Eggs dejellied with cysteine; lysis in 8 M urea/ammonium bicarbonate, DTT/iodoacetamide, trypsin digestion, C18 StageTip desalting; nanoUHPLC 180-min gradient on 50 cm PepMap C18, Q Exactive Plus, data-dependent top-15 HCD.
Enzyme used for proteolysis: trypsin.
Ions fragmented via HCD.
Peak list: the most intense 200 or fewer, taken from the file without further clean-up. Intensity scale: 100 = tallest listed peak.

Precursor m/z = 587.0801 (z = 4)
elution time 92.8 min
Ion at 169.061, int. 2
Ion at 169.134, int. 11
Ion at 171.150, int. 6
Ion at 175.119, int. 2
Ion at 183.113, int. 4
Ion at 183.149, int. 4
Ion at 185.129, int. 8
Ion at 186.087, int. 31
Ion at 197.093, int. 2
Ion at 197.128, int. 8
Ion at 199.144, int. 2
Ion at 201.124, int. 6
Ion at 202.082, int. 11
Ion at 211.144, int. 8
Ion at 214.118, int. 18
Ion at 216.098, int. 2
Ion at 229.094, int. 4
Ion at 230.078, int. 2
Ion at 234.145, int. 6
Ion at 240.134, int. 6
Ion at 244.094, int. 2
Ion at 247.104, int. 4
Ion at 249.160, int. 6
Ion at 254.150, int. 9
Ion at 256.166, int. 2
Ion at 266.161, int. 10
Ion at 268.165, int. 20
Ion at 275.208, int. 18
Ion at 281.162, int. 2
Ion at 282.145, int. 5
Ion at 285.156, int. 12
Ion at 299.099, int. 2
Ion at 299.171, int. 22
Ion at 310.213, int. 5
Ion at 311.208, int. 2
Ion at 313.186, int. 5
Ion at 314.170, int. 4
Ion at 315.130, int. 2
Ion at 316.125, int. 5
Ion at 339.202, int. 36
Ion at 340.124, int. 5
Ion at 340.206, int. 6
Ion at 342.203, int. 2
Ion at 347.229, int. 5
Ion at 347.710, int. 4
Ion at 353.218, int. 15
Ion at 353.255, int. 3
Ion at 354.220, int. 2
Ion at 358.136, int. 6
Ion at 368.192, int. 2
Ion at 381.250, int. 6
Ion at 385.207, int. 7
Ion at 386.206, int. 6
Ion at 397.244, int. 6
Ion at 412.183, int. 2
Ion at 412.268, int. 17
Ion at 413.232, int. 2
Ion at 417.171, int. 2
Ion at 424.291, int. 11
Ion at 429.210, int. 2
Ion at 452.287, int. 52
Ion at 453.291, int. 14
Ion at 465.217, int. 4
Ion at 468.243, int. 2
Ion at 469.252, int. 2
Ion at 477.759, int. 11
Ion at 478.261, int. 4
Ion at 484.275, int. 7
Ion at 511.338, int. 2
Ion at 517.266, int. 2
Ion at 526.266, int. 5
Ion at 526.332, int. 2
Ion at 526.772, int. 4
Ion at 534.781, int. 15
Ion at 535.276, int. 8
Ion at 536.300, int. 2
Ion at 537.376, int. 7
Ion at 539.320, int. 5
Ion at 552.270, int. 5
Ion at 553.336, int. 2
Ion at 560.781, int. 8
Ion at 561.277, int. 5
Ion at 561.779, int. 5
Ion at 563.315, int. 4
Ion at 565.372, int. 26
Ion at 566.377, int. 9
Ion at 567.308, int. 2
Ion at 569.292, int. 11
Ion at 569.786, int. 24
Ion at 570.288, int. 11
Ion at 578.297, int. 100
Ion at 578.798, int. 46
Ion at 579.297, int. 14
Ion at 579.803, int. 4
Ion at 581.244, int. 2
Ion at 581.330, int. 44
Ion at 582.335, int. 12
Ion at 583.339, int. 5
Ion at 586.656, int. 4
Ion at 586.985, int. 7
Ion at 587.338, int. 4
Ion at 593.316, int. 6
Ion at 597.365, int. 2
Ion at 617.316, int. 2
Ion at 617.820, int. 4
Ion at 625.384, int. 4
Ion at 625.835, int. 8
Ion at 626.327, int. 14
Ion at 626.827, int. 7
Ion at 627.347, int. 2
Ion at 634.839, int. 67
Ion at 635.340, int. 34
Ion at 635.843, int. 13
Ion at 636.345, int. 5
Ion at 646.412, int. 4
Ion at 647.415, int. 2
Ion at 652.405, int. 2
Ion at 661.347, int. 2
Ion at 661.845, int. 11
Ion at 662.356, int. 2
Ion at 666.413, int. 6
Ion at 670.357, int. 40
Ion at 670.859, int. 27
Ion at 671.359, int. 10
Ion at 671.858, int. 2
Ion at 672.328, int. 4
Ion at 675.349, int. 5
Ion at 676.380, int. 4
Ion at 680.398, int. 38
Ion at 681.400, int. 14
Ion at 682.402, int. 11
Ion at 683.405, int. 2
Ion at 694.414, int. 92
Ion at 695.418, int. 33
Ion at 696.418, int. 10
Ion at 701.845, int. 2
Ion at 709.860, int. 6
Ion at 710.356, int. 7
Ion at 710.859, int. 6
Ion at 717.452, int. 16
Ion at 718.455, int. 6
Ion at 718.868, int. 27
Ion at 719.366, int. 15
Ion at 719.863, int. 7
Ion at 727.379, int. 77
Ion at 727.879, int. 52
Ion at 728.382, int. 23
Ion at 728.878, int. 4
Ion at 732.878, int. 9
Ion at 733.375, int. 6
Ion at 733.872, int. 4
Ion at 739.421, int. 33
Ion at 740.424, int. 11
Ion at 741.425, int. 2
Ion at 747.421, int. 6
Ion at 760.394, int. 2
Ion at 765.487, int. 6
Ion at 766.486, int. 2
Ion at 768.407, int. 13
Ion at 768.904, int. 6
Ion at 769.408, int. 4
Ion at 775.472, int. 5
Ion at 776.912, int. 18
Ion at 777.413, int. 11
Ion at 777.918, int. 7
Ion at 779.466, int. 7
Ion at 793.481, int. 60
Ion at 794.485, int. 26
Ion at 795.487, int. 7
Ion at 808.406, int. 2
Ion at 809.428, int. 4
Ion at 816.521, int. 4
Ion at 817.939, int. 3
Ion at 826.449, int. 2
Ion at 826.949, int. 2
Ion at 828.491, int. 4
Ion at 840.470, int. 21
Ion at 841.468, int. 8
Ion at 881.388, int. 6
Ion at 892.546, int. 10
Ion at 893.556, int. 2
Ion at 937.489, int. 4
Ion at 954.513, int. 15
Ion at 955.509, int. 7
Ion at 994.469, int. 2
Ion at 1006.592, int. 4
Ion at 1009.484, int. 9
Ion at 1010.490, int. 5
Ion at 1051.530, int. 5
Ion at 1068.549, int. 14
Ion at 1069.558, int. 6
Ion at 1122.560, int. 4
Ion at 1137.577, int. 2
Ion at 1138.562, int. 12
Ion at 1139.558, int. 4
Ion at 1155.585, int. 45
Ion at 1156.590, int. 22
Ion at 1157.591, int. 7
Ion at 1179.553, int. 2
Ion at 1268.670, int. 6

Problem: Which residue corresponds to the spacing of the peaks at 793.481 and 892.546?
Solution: Measured gap 99.065 versus residue mass 99.068: a match to valine (V).

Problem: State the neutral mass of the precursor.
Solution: 2344.291 Da, calculated as (m/z − 1.00728) × 4.

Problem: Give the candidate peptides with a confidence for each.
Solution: IPVAAIEVVNAISNNTGGNVHKK 99%

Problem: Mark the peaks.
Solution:
169.134 → internal PV-CO
171.150 → internal VV-CO
183.113 → internal IS-H2O
183.149 → a2
185.129 → internal AI
186.087 → internal NA
197.128 → internal PV
199.144 → internal VV
201.124 → internal IS
202.082 → internal SN
211.144 → b2
214.118 → internal VN
216.098 → internal NT
229.094 → internal NN
256.166 → internal AAI
266.161 → internal HK
268.165 → internal PVA
275.208 → y2
285.156 → internal VNA
299.171 → internal NAI
310.213 → b3
313.186 → internal VVN
314.170 → internal AIE
316.125 → internal SNN
339.202 → internal PVAA
340.206 → internal PVAA isotope
342.203 → internal IEV
353.255 → a4
381.250 → b4
385.207 → internal AAIE
386.206 → internal NAIS
412.268 → y3
417.171 → internal SNNT
424.291 → a5
429.210 → internal ISNN
452.287 → b5
453.291 → b5 isotope
477.759 → y9++
478.261 → y9++ isotope
511.338 → y4
526.266 → y10-NH3++
526.772 → y10-NH3++ isotope
534.781 → y10++
537.376 → a6
565.372 → b6
566.377 → b6 isotope
569.292 → y11-H2O++
569.786 → y11-NH3++
570.288 → y11-NH3++ isotope
578.297 → y11++
578.798 → y11++ isotope
579.297 → y11++ 2nd isotope
579.803 → y11++ 3rd isotope
581.330 → internal PVAAIE
582.335 → internal PVAAIE isotope
583.339 → internal PVAAIE 2nd isotope
625.384 → y5
625.835 → y12-H2O++
626.327 → y12-NH3++
626.827 → y12-NH3++ isotope
634.839 → y12++
635.340 → y12++ isotope
635.843 → y12++ 2nd isotope
636.345 → y12++ 3rd isotope
661.347 → y13-H2O++
661.845 → y13-NH3++
670.357 → y13++
670.859 → y13++ isotope
671.359 → y13++ 2nd isotope
671.858 → y13++ 3rd isotope
694.414 → b7
695.418 → b7 isotope
696.418 → b7 2nd isotope
718.868 → y14-NH3++
719.366 → y14-NH3++ isotope
719.863 → y14-NH3++ 2nd isotope
727.379 → y14++
727.879 → y14++ isotope
728.382 → y14++ 2nd isotope
728.878 → y14++ 3rd isotope
739.421 → y7
740.424 → y7 isotope
741.425 → y7 2nd isotope
765.487 → a8
766.486 → a8 isotope
768.407 → y15-NH3++
768.904 → y15-NH3++ isotope
769.408 → y15-NH3++ 2nd isotope
775.472 → b8-H2O
776.912 → y15++
777.413 → y15++ isotope
777.918 → y15++ 2nd isotope
793.481 → b8
794.485 → b8 isotope
795.487 → b8 2nd isotope
817.939 → y16-NH3++
826.449 → y16++
826.949 → y16++ isotope
840.470 → y8
841.468 → y8 isotope
892.546 → b9
893.556 → b9 isotope
937.489 → y9-NH3
954.513 → y9
955.509 → y9 isotope
1006.592 → b10
1051.530 → y10-NH3
1068.549 → y10
1069.558 → y10 isotope
1137.577 → y11-H2O
1138.562 → y11-NH3
1139.558 → y11-NH3 isotope
1155.585 → y11
1156.590 → y11 isotope
1157.591 → y11 2nd isotope
1268.670 → y12

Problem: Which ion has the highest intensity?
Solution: The identity of the m/z 578.297 peak is y11++: the last 11 residues (SNNTGGNVHKK), charge 2+.

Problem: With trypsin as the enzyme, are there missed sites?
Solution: Total missed: 1 (after K22).

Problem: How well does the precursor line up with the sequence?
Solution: The deviation from the calculated m/z of 587.0788 is +2.1 ppm.